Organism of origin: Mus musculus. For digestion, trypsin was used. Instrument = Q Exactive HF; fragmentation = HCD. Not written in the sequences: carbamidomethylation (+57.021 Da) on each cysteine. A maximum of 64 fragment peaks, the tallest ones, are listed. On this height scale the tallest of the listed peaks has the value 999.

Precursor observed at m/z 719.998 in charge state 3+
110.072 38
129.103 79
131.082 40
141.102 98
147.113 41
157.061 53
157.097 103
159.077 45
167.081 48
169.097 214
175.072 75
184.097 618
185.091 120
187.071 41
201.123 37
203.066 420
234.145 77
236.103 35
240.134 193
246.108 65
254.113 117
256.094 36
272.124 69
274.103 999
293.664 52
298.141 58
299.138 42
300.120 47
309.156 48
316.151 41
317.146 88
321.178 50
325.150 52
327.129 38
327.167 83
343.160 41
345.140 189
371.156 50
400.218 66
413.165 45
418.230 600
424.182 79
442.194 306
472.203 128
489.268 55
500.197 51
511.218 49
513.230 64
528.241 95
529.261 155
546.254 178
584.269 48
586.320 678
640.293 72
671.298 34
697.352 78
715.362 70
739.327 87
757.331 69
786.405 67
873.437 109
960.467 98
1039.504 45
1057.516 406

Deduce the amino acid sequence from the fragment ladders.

The 3+ precursor ion, m/z 719.998, has neutral mass 2156.972 Da.

y ions read from the C-terminal end; the starting point is water plus a proton (19.018):
y1 147.113: +128.095 = K
y2 234.145: +87.032 = S
y3 321.178: +87.033 = S
y4 418.230: +97.052 = P
y5 489.268: +71.038 = A
y6 586.320: +97.052 = P
y7 715.362: +129.042 = E
y8 786.405: +71.043 = A
y9 873.437: +87.032 = S
y10 960.467: +87.030 = S
y11 1057.516: +97.049 = P
Between the last y ion and the whole peptide (MH+): 1100.46 = residues left unassigned

b series | from N-terminus | start H+ (1.007):
b2 203.066: +202.059 = tentatively A + M, or D + S, order unknown
b3 274.103: +71.037 = A
b4 345.140: +71.037 = A
b5 442.194: +97.054 = P
b6 513.230: +71.036 = A
b7 584.269: +71.039 = A
b8 671.298: +87.029 = S

Across the two ladders, b 671.298 to the complement of y 1057.516: 430.17 = residues left unassigned

Sequence with mass gaps: (202.059 Da)AAPAAS(430.17 Da)PSSAEPAPSSK.

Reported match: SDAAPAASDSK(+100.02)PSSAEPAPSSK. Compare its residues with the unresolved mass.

202.059 Da is SD, whose residues add up to 202.059.
430.17 Da is DSK(+100.02), whose residues add up to 430.170.
Total: 2156.971 Da calculated, 2156.972 Da from the precursor.

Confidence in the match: secure, 99%
Fragment annotation: 129.103 [y1-H2O] | 131.082 [internal-AS-CO] | 141.102 [internal-AP-CO] | 147.113 [y1] | 157.097 [internal-PS-CO] | 159.077 [internal-AS] | 167.081 [internal-PS-H2O] | 169.097 [internal-AP] | 175.072 [a2] | 185.091 [internal-PS] | 187.071 [internal-DA] | 203.066 [b2] | 234.145 [y2] | 240.134 [internal-AAP] | 246.108 [a3] | 254.113 [internal-PSS-H2O] | 256.094 [b3-H2O] | 272.124 [internal-PSS] | 274.103 [b3] | 293.664 [y6++] | 298.141 [internal-AEP] | 316.151 [internal-SK(+100.02)] | 317.146 [a4] | 321.178 [y3] | 327.129 [b4-H2O] | 327.167 [internal-PAAS] | 343.160 [internal-PSSA] | 345.140 [b4] | 400.218 [y4-H2O] | 418.230 [y4] | 424.182 [b5-H2O] | 442.194 [b5] | 472.203 [internal-PSSAE] | 489.268 [y5] | 513.230 [b6] | 529.261 [y11++] | 584.269 [b7] | 586.320 [y6] | 671.298 [b8] | 697.352 [y7-H2O] | 715.362 [y7] | 786.405 [y8] | 873.437 [y9] | 960.467 [y10] | 1039.504 [y11-H2O] | 1057.516 [y11]